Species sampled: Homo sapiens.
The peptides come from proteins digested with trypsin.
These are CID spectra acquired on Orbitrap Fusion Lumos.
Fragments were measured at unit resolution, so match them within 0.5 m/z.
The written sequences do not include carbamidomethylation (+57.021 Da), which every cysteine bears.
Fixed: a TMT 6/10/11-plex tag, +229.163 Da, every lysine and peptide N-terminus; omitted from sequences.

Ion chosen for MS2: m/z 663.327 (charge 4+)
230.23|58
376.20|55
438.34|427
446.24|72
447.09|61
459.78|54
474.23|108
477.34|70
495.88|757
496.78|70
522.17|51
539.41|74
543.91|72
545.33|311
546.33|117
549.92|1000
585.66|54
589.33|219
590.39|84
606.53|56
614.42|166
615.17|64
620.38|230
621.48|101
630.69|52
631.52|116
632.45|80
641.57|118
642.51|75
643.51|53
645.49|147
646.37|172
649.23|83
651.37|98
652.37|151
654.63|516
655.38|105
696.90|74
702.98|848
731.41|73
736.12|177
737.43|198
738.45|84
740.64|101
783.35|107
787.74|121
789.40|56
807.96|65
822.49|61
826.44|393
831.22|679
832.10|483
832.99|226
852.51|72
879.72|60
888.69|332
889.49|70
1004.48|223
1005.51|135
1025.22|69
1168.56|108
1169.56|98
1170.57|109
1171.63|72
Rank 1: TDRGTDDSPKDSQEDLQER
Certainty: 99%
Alternatives: none in contention
Calculated mass: 2649.2884 Da
Matched intensity: 52%
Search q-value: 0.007
Observed mass: 2649.279 Da
Assigned peaks: b6^2+ (438.34), b2 (446.24), b7^2+ (495.88), b8^2+ (539.41), y4 (545.33), y4 13C (546.33), b11^3+ (549.92), b15^3+ (702.98), b16^3+ (740.64), b17^3+ (783.35), y11^2+ (787.74), y6 (789.40), b18^3+ (826.44), y12^2+ (831.22), y13^2+ (888.69), y8 (1004.48), y8 13C (1005.51), y16^2+ (1025.22)